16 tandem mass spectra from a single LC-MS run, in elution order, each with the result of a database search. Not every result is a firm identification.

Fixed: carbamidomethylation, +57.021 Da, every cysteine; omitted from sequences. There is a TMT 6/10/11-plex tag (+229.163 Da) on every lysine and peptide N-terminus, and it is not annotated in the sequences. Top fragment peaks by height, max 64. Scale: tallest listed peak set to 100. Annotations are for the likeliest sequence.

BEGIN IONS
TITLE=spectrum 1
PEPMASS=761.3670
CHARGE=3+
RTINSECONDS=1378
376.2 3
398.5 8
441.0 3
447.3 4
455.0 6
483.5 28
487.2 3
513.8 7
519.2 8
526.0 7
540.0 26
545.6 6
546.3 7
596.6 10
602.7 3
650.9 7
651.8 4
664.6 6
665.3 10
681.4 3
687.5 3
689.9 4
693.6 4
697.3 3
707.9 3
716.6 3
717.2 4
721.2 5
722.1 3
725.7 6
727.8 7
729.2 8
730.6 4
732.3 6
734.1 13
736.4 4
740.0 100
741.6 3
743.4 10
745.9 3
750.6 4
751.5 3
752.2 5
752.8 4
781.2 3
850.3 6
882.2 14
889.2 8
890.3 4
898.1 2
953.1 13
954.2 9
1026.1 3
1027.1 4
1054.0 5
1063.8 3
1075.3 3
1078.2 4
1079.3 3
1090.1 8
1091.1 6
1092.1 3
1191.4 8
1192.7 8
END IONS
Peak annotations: 781.2 (y6), 953.1 (y8), 1090.1 (y9), 545.6 (y9++), 743.4 (y13++), 483.5 (b7++), 540.0 (b8++), 1191.4 (b9), 596.6 (b9++), 665.3 (b10++), 882.2 (b14++), 889.2 (y16-NH3++ or y16-H2O++), 954.2 (y8 isotope), 1091.1 (y9 isotope)
Ranking:
1. QEGHNLGLLHGDM(ox)DQSER via the M+1 peak (confidence 0.98)
Modified residues: oxidation on M13 | Monoisotopic mass: 2280.0756 Da | Intensity explained: 33% | Order not fixed by the main ion series: Q1-N5, L6-G7, G11-D12, M13-D14, Q15-R18

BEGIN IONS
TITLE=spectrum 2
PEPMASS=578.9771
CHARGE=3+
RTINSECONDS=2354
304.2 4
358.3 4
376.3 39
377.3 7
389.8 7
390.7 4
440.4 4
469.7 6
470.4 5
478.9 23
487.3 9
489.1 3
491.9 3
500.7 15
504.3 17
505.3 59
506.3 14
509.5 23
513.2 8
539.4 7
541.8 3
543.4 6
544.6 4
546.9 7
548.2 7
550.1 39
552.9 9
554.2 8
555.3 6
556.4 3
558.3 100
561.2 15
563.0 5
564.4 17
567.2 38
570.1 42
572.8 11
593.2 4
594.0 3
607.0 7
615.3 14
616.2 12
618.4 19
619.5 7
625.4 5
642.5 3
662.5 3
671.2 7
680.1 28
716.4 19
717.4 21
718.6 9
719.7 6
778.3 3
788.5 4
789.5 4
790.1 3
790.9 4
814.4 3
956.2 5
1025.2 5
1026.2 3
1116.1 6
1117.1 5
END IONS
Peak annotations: 376.3 (y1), 505.3 (y2), 618.4 (y3), 778.3 (y4), 440.4 (y5++), 554.2 (b3), 625.4 (b4), 478.9 (b7++), 615.3 (b9++), 487.3 (y2-H2O), 550.1 (b8-H2O++), 680.1 (b10++ or y10-H2O++), 572.8 (precursor-H2O+++), 377.3 (y1 isotope), 506.3 (y2 isotope), 619.5 (y3 isotope)
Ranking:
1. QPVADDTCLEK via the M+1 peak (confidence 0.99)
Modified residues: only the fixed ones | Monoisotopic mass: 1732.9071 Da | Intensity explained: 36% | Order not fixed by the main ion series: Q1-V3

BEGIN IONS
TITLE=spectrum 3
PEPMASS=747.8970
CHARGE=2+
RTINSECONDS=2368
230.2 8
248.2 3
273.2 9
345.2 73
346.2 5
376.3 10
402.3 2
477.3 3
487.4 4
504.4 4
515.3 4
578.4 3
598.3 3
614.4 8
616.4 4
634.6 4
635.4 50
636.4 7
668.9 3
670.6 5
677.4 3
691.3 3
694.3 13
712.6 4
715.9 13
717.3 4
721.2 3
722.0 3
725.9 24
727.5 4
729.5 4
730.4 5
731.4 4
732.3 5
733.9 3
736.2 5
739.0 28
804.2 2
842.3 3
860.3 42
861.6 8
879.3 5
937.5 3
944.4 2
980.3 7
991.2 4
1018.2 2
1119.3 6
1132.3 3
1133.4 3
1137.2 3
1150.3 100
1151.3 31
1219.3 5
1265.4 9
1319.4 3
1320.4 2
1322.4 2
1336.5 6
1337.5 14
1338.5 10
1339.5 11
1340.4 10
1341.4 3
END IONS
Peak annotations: 376.3 (y1), 635.4 (y3), 879.3 (y5), 980.3 (y6), 1150.3 (y8), 345.2 (b1), 402.3 (b2), 515.3 (b3), 616.4 (b4), 860.3 (b6), 991.2 (b7), 1119.3 (b8), 732.3 (y4-H2O), 598.3 (b4-H2O), 842.3 (b6-H2O), 717.3 (a5), 739.0 (precursor-H2O++), 636.4 (y3 isotope), 1151.3 (y8 isotope)
Ranking:
1. N(deam)GLTEDMQK (confidence 0.99)
Modified residues: deamidation on N1 | Monoisotopic mass: 1493.7801 Da | Precursor mass error: -0.5 ppm | Intensity explained: 61% | Order not fixed by the main ion series: E5-D6

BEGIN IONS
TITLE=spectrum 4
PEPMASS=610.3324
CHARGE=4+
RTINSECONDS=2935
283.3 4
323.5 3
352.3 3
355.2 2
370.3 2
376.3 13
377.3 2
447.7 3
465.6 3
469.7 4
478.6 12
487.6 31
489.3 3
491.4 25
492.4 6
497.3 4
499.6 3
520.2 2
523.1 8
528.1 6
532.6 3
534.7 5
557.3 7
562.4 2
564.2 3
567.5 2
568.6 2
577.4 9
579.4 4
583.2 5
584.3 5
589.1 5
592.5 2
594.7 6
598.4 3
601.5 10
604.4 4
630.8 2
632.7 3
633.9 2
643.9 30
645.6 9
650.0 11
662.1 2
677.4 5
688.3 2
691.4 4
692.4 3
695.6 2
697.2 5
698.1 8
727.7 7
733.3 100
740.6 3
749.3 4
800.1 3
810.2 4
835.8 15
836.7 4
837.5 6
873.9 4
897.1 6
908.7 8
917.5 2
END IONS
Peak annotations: 376.3 (y1), 491.4 (y2), 691.4 (y4), 487.6 (y7++), 733.3 (b12++), 908.7 (b16-H2O++), 377.3 (y1 isotope), 492.4 (y2 isotope)
Ranking:
1. QRPADAEDLPAAPGQSIDK via the M+1 peak (confidence 0.98)
Modified residues: only the fixed ones | Monoisotopic mass: 2436.3014 Da | Intensity explained: 40% | Order not fixed by the main ion series: Q1-A12, P13-Q15, S16-I17

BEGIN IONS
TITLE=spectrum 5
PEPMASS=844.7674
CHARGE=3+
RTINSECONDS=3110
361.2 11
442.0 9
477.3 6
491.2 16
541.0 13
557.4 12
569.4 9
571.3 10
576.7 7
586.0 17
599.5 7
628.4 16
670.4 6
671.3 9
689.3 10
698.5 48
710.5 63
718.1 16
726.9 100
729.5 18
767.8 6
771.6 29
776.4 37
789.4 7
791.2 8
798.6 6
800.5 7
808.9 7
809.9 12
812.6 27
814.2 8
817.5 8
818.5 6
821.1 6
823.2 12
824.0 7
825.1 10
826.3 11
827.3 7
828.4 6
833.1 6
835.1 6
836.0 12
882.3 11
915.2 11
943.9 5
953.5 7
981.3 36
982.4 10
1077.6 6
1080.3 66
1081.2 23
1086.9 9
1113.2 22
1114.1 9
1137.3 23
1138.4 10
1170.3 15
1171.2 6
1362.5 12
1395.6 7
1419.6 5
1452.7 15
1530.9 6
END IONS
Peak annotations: 361.2 (y3), 571.3 (y5), 628.4 (y6), 915.2 (y9), 1113.2 (y11), 557.4 (y11++), 1170.3 (y12), 586.0 (y12++), 1395.6 (y14), 698.5 (y14++), 1452.7 (y15), 726.9 (y15++), 776.4 (y16++), 826.3 (y17++), 825.1 (b7), 882.3 (b8), 491.2 (b9++), 1080.3 (b10), 1137.3 (b11), 569.4 (b11++), 1362.5 (b13), 1419.6 (b14), 710.5 (b14++), 1086.9 (b22++), 576.7 (y12-H2O++), 689.3 (y14-H2O++), 800.5 (b16-H2O++), 943.9 (b19-H2O++), 1077.6 (b22-H2O++), 981.3 (b9 or b20++), 1081.2 (b10 isotope), 1114.1 (y11 isotope), 1138.4 (b11 isotope), 1171.2 (y12 isotope)
Ranking:
1. TGPP(ox)GP(ox)GGVVGPQGPTGETGPIGER (confidence 0.50)
2. TGP(ox)P(ox)GPGGVVGPQGPTGETGPIGER (confidence 0.20)
3. anything else (confidence 0.30)

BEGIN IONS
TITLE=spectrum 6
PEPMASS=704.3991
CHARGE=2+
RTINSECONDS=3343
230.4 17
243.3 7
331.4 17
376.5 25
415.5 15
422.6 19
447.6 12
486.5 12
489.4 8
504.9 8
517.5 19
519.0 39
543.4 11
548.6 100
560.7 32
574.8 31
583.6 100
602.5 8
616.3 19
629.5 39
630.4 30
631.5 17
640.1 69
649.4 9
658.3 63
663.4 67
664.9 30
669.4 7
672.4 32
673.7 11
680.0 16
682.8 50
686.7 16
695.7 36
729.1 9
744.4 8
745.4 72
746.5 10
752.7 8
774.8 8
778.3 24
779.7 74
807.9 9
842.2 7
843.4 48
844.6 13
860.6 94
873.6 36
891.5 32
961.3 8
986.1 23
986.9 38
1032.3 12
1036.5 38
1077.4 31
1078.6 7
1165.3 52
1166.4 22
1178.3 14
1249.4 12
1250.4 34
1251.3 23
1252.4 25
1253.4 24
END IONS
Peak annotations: 376.5 (y1), 663.4 (y4), 778.3 (y5), 891.5 (y6), 331.4 (b1), 517.5 (b2), 630.4 (b3), 745.4 (b4), 860.6 (b5), 489.4 (a2), 602.5 (a3), 695.7 (precursor-H2O++), 746.5 (b4 isotope)
Ranking:
1. TWLDDTAK (confidence 0.99)
Modified residues: only the fixed ones | Monoisotopic mass: 1406.7811 Da | Precursor mass error: +1.8 ppm | Intensity explained: 25% | Order not fixed by the main ion series: T6-A7

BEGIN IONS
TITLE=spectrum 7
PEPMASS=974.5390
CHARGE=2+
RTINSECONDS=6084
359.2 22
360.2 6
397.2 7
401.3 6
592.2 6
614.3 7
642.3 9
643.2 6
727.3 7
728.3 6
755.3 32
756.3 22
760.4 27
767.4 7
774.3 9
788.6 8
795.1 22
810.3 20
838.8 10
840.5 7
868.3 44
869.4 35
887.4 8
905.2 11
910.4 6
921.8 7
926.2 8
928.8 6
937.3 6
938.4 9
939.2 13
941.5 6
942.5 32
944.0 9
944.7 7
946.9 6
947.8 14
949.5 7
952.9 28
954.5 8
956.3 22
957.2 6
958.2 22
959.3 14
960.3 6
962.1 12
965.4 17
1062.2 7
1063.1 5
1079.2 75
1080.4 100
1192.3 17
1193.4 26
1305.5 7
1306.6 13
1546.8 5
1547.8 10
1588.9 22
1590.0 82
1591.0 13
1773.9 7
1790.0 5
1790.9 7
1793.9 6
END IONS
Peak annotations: 401.3 (y3), 767.4 (y6), 1079.2 (y9), 1192.3 (y10), 1305.5 (y11), 1588.9 (y13), 795.1 (y13++), 359.2 (b1), 642.3 (b3), 755.3 (b4), 868.3 (b5), 1546.8 (b11), 614.3 (a3), 727.3 (a4), 840.5 (a5), 937.3 (a6), 360.2 (b1 isotope)
Ranking:
1. EPWLLPSQHNDIIR via the M+1 peak (confidence 0.85)
2. EPWLLPSQHN(deam)DIIR (confidence 0.10)
3. EPWLLPSQ(deam)HNDIIR (confidence 0.05)
Modified residues: only the fixed ones | Monoisotopic mass: 1946.0577 Da | Intensity explained: 29% | Order not fixed by the main ion series: P2-W3, P6-Q8, H9-D11, I12-R14

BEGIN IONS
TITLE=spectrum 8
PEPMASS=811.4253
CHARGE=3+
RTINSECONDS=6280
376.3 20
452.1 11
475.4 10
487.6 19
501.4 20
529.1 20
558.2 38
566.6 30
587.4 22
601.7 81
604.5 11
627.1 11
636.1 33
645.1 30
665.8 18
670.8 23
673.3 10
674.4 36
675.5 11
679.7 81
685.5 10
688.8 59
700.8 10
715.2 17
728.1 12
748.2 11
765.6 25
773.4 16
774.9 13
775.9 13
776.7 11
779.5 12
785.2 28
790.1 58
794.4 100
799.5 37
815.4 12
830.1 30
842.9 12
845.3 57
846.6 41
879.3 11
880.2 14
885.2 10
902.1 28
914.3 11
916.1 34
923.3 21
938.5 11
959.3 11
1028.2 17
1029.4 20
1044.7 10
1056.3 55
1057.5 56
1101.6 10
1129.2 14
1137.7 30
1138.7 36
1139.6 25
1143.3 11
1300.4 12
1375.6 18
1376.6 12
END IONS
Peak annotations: 748.2 (y6), 845.3 (y7), 959.3 (y8), 1056.3 (y9), 529.1 (y9++), 765.6 (y14++), 452.1 (b5++), 558.2 (b7++), 601.7 (b8++), 645.1 (b9++), 688.8 (b10++), 794.4 (b12++), 842.9 (b13++), 916.1 (b14++), 1029.4 (b16++)
Ranking:
1. LREN(deam)CVLSSSPNPFPEISR (confidence 0.50)
2. LRENCVLSSSPNPFPEISR via the M+1 peak (confidence 0.35)
3. anything else (confidence 0.15)

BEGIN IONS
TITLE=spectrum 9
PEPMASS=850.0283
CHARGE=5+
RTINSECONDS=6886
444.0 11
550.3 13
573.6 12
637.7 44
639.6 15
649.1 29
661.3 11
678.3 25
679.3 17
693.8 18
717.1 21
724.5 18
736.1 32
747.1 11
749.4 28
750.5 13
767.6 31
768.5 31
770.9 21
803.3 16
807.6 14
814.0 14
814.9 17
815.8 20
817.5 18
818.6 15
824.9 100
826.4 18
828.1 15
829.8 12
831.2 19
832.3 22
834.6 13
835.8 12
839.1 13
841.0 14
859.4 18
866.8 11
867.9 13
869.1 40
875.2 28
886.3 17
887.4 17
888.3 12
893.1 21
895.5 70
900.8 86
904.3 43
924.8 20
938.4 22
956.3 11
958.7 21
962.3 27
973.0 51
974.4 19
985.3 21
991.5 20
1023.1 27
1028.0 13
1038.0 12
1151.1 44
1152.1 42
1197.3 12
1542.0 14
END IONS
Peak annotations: 550.3 (y3), 678.3 (y4), 749.4 (y5), 886.3 (y6), 444.0 (y6++), 1038.0 (y18++), 1151.1 (y20++), 693.8 (b8++), 767.6 (b9++), 824.9 (b10++), 938.4 (b21+++), 661.3 (y4-NH3), 637.7 (b7++ or y10++), 900.8 (b20+++ or b4), 904.3 (b12++ or y24+++), 750.5 (y5 isotope)
Ranking:
1. KLAEEEDLFDSAHPEEGDLDLASESTAHAQSSK via the M+2 peak (confidence 0.98)
Modified residues: only the fixed ones | Monoisotopic mass: 4243.1013 Da | Intensity explained: 34% | Order not fixed by the main ion series: K1-L8, S11-H13, P14-E15, E16-L21, A22-A27, S31-K33

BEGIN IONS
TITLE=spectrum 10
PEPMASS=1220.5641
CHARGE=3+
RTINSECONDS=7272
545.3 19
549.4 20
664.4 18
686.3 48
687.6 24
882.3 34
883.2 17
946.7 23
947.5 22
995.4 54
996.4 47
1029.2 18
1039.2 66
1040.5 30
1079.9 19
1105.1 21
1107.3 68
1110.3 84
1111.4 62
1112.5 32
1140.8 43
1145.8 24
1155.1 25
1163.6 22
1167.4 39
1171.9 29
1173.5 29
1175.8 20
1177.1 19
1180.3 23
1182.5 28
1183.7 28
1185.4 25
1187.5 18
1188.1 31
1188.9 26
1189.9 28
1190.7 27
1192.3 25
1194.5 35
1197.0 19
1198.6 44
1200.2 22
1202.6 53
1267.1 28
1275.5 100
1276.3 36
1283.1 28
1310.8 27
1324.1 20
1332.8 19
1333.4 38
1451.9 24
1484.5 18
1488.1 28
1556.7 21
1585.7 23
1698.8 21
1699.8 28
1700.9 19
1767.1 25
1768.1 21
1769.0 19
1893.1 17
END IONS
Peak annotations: 1039.2 (y8), 1283.1 (y10), 946.7 (y16++), 1189.9 (y21++), 1275.5 (y23++), 1332.8 (y24++), 686.3 (b4), 882.3 (b6), 995.4 (b7), 1110.3 (b8), 1167.4 (b9), 1188.1 (b21++), 1310.8 (b23++), 1180.3 (y21-H2O++ or b21-NH3++), 883.2 (b6 isotope), 1111.4 (b8 isotope)
Ranking:
1. ITQNPVIN(deam)GNVALSDGHNTAEEDMEDDTSWR via the M+1 peak (confidence 0.65)
2. ITQNPVINGNVALSDGHN(deam)TAEEDMEDDTSWR via the M+1 peak (confidence 0.10)
3. ITQNPVINGN(deam)VALSDGHNTAEEDMEDDTSWR via the M+1 peak (confidence 0.05)
4. anything else (confidence 0.20)

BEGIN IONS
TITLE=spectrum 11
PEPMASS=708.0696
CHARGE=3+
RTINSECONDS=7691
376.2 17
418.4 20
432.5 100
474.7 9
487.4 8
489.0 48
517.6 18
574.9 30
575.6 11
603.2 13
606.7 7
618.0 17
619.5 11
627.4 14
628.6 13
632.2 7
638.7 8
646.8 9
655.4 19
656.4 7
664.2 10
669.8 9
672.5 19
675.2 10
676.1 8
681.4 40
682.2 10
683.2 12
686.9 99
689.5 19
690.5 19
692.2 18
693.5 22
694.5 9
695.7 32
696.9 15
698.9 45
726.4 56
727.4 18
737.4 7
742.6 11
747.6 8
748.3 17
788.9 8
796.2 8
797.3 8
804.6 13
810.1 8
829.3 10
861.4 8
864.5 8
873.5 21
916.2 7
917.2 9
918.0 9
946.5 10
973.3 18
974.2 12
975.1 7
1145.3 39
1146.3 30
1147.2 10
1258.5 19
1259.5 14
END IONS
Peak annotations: 627.4 (y5), 829.3 (y7), 916.2 (y8), 973.3 (y9), 1145.3 (y11), 1258.5 (y12), 655.4 (b5), 726.4 (b6), 432.5 (b7++), 489.0 (b8++), 517.6 (b9++), 603.2 (b11++), 646.8 (b12++), 690.5 (b13++), 747.6 (b14++), 804.6 (b15++), 681.4 (b13-H2O++), 574.9 (b10++ or y17+++), 861.4 (y17++ or b16++), 656.4 (b5 isotope), 727.4 (b6 isotope), 1146.3 (y11 isotope), 1259.5 (y12 isotope)
Ranking:
1. GLSPAAHLGDGSSDLILIR via the M+1 peak (confidence 0.99)
Modified residues: only the fixed ones | Monoisotopic mass: 2120.1793 Da | Intensity explained: 47% | Order not fixed by the main ion series: G1-A5, I16-R19

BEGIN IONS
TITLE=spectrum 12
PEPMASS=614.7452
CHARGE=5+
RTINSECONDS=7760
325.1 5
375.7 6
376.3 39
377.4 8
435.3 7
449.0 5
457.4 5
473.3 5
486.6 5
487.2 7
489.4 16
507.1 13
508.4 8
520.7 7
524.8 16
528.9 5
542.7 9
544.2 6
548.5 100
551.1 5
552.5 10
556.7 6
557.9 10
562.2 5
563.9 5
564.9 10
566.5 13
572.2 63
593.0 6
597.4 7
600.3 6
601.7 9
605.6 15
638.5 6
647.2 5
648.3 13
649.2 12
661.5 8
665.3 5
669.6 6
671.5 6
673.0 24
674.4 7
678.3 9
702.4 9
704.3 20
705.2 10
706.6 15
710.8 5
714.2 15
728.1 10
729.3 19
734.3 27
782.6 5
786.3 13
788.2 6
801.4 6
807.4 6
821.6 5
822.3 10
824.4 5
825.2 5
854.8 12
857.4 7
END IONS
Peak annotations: 376.3 (y1), 489.4 (y2), 706.6 (y4), 678.3 (y10++), 714.2 (y11++), 702.4 (b2), 508.4 (b5++), 673.0 (b8++), 822.3 (b11++), 674.4 (a2), 377.4 (y1 isotope)
Ranking:
1. DKVLTAEELNAAQTSVAYGCIK via the M+1 peak (confidence 0.99)
Modified residues: only the fixed ones | Monoisotopic mass: 3067.6832 Da | Intensity explained: 21% | Order not fixed by the main ion series: D1-K2, V3-T5, A6-E8, L9-A11, Q13-Y18, G19-C20

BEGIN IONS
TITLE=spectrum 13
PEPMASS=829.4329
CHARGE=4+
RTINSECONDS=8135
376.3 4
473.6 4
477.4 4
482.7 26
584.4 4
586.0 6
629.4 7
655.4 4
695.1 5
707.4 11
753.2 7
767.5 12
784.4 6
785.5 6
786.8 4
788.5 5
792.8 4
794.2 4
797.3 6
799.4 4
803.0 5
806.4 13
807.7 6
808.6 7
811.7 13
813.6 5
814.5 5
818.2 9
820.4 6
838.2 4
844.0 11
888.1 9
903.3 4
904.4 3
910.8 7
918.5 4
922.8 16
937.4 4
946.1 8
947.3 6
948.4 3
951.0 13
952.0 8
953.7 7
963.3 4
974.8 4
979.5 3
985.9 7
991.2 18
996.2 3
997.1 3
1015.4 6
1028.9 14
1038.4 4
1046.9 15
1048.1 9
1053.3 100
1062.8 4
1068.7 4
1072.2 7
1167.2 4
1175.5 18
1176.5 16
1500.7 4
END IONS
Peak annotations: 376.3 (y1), 477.4 (y2), 482.7 (y4++), 922.8 (y10++), 951.0 (y11++), 1072.2 (y13++), 844.0 (y16+++), 991.2 (y20+++), 584.4 (b3), 655.4 (b4), 784.4 (b5), 586.0 (b8++), 707.4 (b10++), 1175.5 (b17++), 767.5 (b5-NH3 or y14+++)
Ranking:
1. LLQAETERLEGWCCQMDKETK via the M+2 peak (confidence 0.99)
Modified residues: only the fixed ones | Monoisotopic mass: 3311.6921 Da | Intensity explained: 29% | Order not fixed by the main ion series: L2-Q3, T6-R8, L9-E10, W12-D17, K18-E19

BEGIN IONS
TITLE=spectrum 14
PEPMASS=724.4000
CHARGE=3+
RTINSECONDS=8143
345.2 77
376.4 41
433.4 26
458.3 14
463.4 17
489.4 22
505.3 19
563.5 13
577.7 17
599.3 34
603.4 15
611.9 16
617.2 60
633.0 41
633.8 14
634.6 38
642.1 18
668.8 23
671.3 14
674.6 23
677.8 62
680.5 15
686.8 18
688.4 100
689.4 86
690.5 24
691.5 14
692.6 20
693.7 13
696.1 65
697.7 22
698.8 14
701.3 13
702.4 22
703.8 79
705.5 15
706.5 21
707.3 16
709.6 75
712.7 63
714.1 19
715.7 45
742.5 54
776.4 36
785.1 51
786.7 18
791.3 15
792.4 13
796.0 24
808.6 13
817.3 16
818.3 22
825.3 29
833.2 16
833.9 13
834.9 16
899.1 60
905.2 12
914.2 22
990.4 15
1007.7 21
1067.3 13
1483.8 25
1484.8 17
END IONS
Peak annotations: 376.4 (y1), 463.4 (y2), 688.4 (y4), 817.3 (y5), 617.2 (y9++), 785.1 (y12++), 603.4 (b3), 577.7 (b8++), 677.8 (b10++), 1483.8 (b11), 742.5 (b11++), 671.3 (y4-NH3), 791.3 (b5 or b12++), 1484.8 (b11 isotope)
Ranking:
1. IFLSTFQ(deam)SEAEPQSK (confidence 0.55)
2. IFLSTFQSEAEPQSK via the M+1 peak (confidence 0.35)

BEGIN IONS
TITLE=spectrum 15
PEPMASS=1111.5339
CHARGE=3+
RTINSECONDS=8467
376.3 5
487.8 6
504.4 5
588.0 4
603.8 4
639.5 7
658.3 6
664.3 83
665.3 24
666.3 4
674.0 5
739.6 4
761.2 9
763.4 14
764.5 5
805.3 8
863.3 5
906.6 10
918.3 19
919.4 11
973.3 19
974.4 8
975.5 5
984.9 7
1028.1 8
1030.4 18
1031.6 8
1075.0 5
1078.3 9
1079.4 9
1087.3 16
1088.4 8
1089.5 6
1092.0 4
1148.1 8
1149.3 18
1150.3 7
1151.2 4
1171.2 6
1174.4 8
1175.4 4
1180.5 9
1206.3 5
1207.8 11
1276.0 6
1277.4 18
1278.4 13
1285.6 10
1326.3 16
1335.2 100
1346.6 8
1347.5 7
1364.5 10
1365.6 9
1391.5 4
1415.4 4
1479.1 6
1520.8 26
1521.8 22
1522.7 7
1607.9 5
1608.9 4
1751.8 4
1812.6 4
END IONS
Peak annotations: 504.4 (y2), 664.3 (y3), 763.4 (y4), 973.3 (y6), 1030.4 (y7), 1087.3 (y8), 1174.4 (y9), 1346.6 (y11), 906.6 (y15++), 1028.1 (y18++), 1092.0 (y20++), 1207.8 (y22++), 658.3 (b4), 805.3 (b5), 918.3 (b6), 1078.3 (b7), 1149.3 (b8), 1206.3 (b9), 1277.4 (b10), 1364.5 (b11), 1520.8 (b13), 1079.4 (b19++), 1276.0 (b24-H2O++), 665.3 (y3 isotope), 764.5 (y4 isotope), 919.4 (b6 isotope), 974.4 (y6 isotope), 1031.6 (y7 isotope), 1088.4 (y8 isotope), 1150.3 (b8 isotope), 1175.4 (y9 isotope), 1278.4 (b10 isotope), 1347.5 (y11 isotope), 1365.6 (b11 isotope), 1521.8 (b13 isotope)
Ranking:
1. ITDVM(ox)ICAGASGVSSCMGDSGGPLVCQK via the M+1 peak (confidence 0.99)
Modified residues: oxidation on M5 | Monoisotopic mass: 3330.5792 Da | Intensity explained: 64% | Order not fixed by the main ion series: I1-V4, G12-V13, S14-M17, G18-D19, P23-L24, Q27-K28

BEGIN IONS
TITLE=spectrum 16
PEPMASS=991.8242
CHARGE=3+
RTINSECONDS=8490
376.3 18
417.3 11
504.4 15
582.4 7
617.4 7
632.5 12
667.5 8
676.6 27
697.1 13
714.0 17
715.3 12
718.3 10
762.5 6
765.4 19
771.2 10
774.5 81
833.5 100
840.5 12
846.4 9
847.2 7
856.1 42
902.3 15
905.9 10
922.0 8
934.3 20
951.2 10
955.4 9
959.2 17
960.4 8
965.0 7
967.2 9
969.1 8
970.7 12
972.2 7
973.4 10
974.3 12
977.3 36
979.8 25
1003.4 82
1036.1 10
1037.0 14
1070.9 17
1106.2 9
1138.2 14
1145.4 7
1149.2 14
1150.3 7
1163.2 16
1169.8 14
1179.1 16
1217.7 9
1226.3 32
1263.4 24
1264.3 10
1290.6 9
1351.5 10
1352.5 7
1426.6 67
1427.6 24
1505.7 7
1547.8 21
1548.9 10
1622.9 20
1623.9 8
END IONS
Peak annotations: 376.3 (y1), 833.5 (y5), 417.3 (y5++), 582.4 (y9++), 1351.5 (y11), 676.6 (y11++), 1547.8 (y13), 774.5 (y13++), 856.1 (y14++), 771.2 (b5), 902.3 (b6), 1003.4 (b7), 1263.4 (b9), 1426.6 (b10), 714.0 (b10++), 762.5 (b11++), 1622.9 (b12), 840.5 (b13++), 905.9 (b14++), 1070.9 (b18++), 718.3 (y4-H2O), 973.4 (y7-H2O), 1145.4 (y9-H2O), 667.5 (y11-H2O++), 765.4 (y13-H2O++), 1505.7 (b11-H2O), 1290.6 (b22-H2O++), 934.3 (y6 or b15++), 1264.3 (b9 isotope), 1352.5 (y11 isotope), 1427.6 (b10 isotope), 1548.9 (y13 isotope), 1623.9 (b12 isotope)
Ranking:
1. NIEGQMTPYYPVGMGN(deam)GTPCSLK (confidence 0.95)
Modified residues: deamidation on N16 | Monoisotopic mass: 2972.4488 Da | Precursor mass error: +0.7 ppm | Intensity explained: 65% | Order not fixed by the main ion series: N1-Q5, P8-Y9, G15-T18, P19-L22

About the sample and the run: The origin of the sample is Homo sapiens. Sample details: run type: fraction series; material: hiPSC-derived pancreatic endocrine cells and adult pancreatic islets (mixed in TMT pool); extract: basic pH reversed-phase peptide fraction. Digested with trypsin. Fragmentation: CID; instrument: Orbitrap Fusion. Fragment masses are of low resolution, good to about 0.5 m/z.